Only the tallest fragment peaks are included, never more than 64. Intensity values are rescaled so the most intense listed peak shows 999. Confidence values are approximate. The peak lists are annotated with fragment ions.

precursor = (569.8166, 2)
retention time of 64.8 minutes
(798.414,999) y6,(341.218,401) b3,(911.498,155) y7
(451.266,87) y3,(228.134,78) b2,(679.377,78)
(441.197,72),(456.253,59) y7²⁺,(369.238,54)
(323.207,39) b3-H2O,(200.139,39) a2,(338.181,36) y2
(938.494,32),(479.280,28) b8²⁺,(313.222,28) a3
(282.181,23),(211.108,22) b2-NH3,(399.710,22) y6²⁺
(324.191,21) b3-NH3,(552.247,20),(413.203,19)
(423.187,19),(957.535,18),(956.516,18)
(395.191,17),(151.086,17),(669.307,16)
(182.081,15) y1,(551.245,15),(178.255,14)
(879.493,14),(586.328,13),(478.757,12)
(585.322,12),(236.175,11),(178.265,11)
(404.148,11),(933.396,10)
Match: NLLPYSLRY - confident, 99%
Molecular formula: C54H83N13O14 | Mass error: +0.4 ppm | Intensity explained: 79% | Cleavages seen: 5 of 8 | Protein match: Intermembrane lipid transfer protein VPS13C (VPS13C, Q709C8) | Protein positions: 2674-2682 | Protein's organism: Homo sapiens | Residues the ladder does not order: N1-L2, P4-S6

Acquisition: Sample source (organism): Homo sapiens. Experimental condition: material: brain tumor tissue; clinical group: medulloblastoma; extract: HLA class I immunoprecipitation (W6/32). These peptides were analyzed without prior protease digestion. Measured on Orbitrap Fusion Lumos (CID).